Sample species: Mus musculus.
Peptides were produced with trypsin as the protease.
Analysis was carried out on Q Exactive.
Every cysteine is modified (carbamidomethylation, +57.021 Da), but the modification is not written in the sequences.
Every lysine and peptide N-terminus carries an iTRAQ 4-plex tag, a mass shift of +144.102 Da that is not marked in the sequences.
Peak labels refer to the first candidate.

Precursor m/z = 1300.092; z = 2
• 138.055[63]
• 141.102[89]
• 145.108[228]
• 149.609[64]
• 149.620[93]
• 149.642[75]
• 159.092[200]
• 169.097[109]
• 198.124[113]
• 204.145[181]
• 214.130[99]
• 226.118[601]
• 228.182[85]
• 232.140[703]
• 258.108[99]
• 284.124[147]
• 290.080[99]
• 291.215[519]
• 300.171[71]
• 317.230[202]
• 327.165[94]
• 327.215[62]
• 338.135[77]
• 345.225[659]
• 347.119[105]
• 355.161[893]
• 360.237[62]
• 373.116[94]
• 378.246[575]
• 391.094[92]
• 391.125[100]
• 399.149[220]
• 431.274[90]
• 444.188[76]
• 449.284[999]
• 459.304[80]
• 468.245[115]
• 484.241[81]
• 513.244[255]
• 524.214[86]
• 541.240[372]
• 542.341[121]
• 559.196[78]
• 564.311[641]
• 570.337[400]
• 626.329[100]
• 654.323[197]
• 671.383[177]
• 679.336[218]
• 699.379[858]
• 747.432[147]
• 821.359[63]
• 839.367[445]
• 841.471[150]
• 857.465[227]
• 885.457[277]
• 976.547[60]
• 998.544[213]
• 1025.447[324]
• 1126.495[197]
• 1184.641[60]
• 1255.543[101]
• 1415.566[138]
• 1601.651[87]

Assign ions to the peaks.
y1 at 291.22, y2 at 378.25, y3 at 449.28, y4 at 564.31, y5 at 679.34, y6 at 839.37, y7 at 1025.45, y8 at 1126.50, y9 at 1255.54, y10 at 1415.57, y11 at 1601.65, b1 at 232.14, b2 at 345.23, b4 at 570.34, b5 at 699.38, b6 at 885.46, b7 at 998.54, y2-H2O at 360.24, y3-H2O at 431.27, y6-H2O at 821.36, b2-H2O at 327.22, a1 at 204.15, a2 at 317.23, a4 at 542.34, a5 at 671.38, a6 at 857.47, int PQ-CO at 198.12, int PQ at 226.12, int QE at 258.11, int CE at 290.08, int WL at 300.17, int WC at 347.12, int PQE at 355.16, int CET-H2O at 373.12, int CDD at 391.09, int CET at 391.13, int QEW at 444.19, int LPQE at 468.25, int PQEW at 541.24, int PQEWL at 654.32, imm W at 159.09, whole tag at 145.11

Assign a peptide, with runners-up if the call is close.
1. SLPQEWLWCETWCDDASK - 99%

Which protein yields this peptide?
UDP-glucose:glycoprotein glucosyltransferase 1 (Uggt1, Q6P5E4), residues 1467 to 1484.

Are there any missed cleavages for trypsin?
Zero missed sites.

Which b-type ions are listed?
b1, b2, b4, b5, b6 and b7.